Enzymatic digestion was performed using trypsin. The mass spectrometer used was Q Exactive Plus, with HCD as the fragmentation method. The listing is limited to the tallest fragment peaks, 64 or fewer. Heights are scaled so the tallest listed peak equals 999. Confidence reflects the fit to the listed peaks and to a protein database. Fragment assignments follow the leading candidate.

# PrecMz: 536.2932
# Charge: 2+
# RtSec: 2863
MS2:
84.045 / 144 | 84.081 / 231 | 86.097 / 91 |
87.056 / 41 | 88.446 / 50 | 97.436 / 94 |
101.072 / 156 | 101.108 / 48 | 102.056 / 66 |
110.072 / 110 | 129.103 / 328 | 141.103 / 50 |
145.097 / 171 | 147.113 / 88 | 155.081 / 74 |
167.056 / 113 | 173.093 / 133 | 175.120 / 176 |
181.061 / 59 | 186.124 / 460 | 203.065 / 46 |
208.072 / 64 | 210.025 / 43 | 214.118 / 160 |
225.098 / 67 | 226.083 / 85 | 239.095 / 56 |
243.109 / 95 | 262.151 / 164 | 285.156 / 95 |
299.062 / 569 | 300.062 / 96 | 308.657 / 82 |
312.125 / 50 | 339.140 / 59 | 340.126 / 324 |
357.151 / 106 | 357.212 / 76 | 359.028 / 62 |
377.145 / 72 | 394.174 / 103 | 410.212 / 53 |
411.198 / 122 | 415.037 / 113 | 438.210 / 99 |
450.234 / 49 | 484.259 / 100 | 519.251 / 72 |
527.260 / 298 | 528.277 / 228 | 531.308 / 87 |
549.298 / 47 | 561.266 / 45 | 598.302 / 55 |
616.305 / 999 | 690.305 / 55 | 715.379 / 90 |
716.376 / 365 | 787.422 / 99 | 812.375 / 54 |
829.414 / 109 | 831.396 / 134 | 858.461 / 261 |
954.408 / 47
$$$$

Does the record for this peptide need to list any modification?
No reportable modification.

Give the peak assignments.
y_1 = 175.12, y_4 = 531.31, y_7 = 787.42, y_8 = 858.46, b_2 = 214.12, b_3 = 285.16, a_1 = 87.06, a_2 = 186.12, Q-NH3 immonium = 84.05, K-NH3 immonium = 84.08, Q immonium = 101.07, K immonium = 101.11

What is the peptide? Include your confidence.
NVAAGQPMKR
Probability: 99%
Another precursor seems to contribute: QNNVPQESR (2+, m/z 536.27): b_2 = 243.11, y_2 = 262.15, b_3 = 357.15, y_4 = 519.25, y_5 = 616.31, y_7 = 829.41